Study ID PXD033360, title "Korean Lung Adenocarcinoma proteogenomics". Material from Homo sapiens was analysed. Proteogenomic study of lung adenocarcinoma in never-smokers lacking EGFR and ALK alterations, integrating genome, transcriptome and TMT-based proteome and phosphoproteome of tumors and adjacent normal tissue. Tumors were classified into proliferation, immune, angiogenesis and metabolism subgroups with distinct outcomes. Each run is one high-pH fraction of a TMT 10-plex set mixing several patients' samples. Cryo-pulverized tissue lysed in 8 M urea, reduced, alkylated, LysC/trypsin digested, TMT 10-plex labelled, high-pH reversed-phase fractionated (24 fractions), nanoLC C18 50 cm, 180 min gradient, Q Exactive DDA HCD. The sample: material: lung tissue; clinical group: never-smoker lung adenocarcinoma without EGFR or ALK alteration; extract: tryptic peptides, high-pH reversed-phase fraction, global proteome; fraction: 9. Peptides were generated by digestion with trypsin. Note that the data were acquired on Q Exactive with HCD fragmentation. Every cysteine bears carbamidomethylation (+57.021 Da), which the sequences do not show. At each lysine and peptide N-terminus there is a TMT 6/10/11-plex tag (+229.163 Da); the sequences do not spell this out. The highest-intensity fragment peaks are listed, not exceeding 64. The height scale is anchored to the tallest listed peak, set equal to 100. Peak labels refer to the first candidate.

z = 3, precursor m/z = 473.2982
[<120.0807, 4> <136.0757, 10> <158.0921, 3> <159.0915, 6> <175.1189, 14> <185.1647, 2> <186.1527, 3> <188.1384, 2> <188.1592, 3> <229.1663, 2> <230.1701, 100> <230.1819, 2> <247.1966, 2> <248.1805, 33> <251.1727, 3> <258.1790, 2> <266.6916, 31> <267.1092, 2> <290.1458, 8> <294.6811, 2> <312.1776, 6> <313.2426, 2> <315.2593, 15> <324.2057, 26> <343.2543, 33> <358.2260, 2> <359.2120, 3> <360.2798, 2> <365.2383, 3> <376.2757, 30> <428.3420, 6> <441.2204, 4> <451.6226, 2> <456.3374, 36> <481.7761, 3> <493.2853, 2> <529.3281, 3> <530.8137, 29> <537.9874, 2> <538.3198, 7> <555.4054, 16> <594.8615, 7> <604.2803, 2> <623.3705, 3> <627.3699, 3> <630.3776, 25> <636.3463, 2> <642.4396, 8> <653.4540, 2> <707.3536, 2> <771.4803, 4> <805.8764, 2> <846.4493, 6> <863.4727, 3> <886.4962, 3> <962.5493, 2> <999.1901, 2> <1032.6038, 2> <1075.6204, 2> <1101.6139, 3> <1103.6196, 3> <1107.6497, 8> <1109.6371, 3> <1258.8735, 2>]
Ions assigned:
376.2757: y1 +K
266.6916: y2^2 +R
324.2057: y3^2 +D
863.4727: y5 +SE
962.5493: y6 +V
481.7761: y6^2
1075.6204: y7 +I
538.3198: y7^2
359.2120: y7^3
343.2543: b1 +L
456.3374: b2 +I
555.4054: b3 +V
642.4396: b4 +S
771.4803: b5 +E
886.4962: b6 +D
258.1790: y2-17^2
630.3776: y3-17
846.4493: y5-17
315.2593: a1
428.3420: a2
230.1701: whole tag
ID: LIVSEDRK [50%]; LLVSEDRK [50%]
Leucine and isoleucine cannot be told apart here.